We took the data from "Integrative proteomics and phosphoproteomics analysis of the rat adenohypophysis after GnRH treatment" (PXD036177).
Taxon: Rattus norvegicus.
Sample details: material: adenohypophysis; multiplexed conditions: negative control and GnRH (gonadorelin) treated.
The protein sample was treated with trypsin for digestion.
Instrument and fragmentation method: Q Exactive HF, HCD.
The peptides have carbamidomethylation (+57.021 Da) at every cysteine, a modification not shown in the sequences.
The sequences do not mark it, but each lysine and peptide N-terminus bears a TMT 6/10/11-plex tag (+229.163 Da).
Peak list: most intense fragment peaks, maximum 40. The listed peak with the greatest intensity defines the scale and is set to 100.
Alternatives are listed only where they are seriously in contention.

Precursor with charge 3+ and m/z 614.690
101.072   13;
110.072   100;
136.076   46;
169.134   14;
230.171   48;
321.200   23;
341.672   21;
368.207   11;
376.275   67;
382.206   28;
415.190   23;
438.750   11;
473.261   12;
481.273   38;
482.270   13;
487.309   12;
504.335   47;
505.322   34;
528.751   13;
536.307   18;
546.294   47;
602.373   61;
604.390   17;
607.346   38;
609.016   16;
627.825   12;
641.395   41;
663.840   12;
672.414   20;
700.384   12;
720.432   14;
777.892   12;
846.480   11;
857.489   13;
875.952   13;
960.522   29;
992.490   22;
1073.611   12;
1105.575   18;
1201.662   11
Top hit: ITLDSSNLQHQK
Posterior probability: 99%
Mods: only the fixed ones | Formula: C74[13C]8H138N20[15N]2O25 | Matched intensity: 44% | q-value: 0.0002 | From protein: DIS3 homolog, exosome endoribonuclease and 3'-5' exoribonuclease (Dis3, F7EPZ4) | Position in protein: 979-990 | Species: Rattus norvegicus | Residues whose order the peaks leave open: I1-D4
Marked peaks: imm. H (110.072); y1 (376.275); whole tag (230.171); y2 (504.335); y3 (641.395); b7 (960.522); y3++ (321.200); b4 (672.414); precursor-NH3+++ (609.016); imm. Q (101.072); y2-NH3 (487.309); b8 (1073.611); b9 (1201.662); b6 (846.480)